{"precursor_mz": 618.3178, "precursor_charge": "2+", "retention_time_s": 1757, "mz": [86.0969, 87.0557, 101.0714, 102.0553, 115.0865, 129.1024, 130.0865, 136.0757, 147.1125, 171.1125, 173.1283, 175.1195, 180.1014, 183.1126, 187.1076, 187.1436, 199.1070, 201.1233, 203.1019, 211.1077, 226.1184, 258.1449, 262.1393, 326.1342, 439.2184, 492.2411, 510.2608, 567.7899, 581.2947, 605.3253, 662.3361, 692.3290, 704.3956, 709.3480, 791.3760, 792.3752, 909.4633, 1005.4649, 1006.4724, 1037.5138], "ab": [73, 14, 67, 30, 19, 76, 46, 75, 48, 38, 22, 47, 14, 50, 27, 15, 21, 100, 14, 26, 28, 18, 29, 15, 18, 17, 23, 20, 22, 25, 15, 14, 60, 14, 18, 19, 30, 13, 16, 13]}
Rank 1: TPQSIQAAYEK - 99%
Modifications: none
Theoretical neutral mass: 1234.6194 Da
Error: +1.4 ppm
Matched intensity: 53%
Bonds covered: 8 of 10
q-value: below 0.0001
Protein's organism: Phaeocystis antarctica
Observed mass: 1234.621 Da
Order not fixed by the main ion series: S4-I5, Y9-E10
Marked peaks:
- 86.0969: L/I immonium
- 101.0714: Q immonium
- 102.0553: E immonium
- 129.1024: y1-H2O
- 130.0865: y1-NH3
- 136.0757: Y immonium
- 147.1125: y1
- 171.1125: a2
- 199.1070: b2
- 258.1449: y2-H2O
- 439.2184: y3
- 492.2411: y4-H2O
- 510.2608: y4
- 567.7899: y10(2+)
- 581.2947: y5
- 692.3290: y6-NH3
- 709.3480: y6
- 909.4633: y8
- 1037.5138: y9

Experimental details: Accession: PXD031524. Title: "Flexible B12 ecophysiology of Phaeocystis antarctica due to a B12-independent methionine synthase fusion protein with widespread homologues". Origin (species): Phaeocystis antarctica. The protein sample was treated with trypsin for digestion. Measurements were performed with Q Exactive as the instrument.